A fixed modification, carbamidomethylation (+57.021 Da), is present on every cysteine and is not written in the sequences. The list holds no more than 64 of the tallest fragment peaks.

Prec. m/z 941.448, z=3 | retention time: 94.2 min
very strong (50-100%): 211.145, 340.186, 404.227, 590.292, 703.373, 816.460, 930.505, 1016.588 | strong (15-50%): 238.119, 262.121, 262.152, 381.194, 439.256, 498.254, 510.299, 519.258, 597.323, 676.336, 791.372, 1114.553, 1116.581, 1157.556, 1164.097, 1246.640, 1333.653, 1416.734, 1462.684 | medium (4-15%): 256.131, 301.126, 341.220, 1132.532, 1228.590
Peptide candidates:
#1 YDDYNGPRPALAAGMNWNLLADASAR (90%)
Modified residues: none | Formula: C123H184N36O39S | Calculated mass: 2821.3242 Da | Explained intensity: 37% | Bonds covered: 7 of 25
Marked peaks: 341.220: int. NLL; 404.227: y4+; 519.258: y5+; 590.292: y6+; 703.373: y7+; 816.460: y8+; 930.505: y9+; 1116.581: y10+

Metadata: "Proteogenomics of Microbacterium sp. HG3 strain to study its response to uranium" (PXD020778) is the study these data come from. Organism of origin: Microbacterium sp. Sample details: strain: HG3. Digest: trypsin. Spectra were acquired on Q Exactive HF.